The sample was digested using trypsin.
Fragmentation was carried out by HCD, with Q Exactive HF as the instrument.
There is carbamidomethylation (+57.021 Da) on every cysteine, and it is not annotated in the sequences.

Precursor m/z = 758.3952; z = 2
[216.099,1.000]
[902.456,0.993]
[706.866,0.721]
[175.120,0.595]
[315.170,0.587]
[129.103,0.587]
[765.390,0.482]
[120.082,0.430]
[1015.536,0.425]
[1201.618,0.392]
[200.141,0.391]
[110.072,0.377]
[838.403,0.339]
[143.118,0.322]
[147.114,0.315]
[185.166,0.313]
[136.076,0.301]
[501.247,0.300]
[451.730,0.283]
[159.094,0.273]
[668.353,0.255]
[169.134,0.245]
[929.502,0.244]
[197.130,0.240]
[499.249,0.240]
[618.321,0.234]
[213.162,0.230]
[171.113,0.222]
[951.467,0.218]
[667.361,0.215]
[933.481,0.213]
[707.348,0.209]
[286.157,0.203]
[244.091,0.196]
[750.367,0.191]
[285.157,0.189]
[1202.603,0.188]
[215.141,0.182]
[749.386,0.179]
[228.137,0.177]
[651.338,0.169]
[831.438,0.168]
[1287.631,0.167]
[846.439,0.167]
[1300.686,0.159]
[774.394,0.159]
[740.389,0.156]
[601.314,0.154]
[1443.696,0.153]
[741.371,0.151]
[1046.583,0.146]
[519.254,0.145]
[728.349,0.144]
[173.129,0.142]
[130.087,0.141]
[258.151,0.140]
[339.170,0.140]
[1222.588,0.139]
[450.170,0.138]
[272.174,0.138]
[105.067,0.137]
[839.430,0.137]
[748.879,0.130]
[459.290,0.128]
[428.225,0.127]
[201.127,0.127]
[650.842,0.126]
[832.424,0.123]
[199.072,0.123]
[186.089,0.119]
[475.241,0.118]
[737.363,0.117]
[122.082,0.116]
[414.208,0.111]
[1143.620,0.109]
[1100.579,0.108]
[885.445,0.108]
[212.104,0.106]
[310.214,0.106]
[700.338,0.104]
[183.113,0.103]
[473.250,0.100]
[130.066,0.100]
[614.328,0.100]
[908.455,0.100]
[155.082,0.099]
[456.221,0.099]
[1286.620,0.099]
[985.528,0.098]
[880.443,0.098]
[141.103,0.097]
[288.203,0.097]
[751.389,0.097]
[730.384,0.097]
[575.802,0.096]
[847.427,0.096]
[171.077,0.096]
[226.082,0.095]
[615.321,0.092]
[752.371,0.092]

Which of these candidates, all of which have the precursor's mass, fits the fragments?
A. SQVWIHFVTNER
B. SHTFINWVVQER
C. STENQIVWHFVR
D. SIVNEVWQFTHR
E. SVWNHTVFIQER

Answer: A, SQVWIHFVTNER.

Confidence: 99%
Peak labels: {"216.099": "b_2", "902.456": "y_7", "175.120": "y_1", "315.170": "b_3", "765.390": "y_6", "120.082": "imm. F", "1015.536": "y_8", "1201.618": "y_9", "110.072": "imm. H", "501.247": "b_4", "451.730": "y_7²⁺", "159.094": "imm. W", "618.321": "y_5", "749.386": "p-H2O²⁺", "1300.686": "y_10", "601.314": "y_9²⁺", "519.254": "y_4", "650.842": "y_10²⁺", "199.072": "b_2-NH3", "473.250": "a_4", "614.328": "b_5", "880.443": "b_7-H2O", "751.389": "b_6"}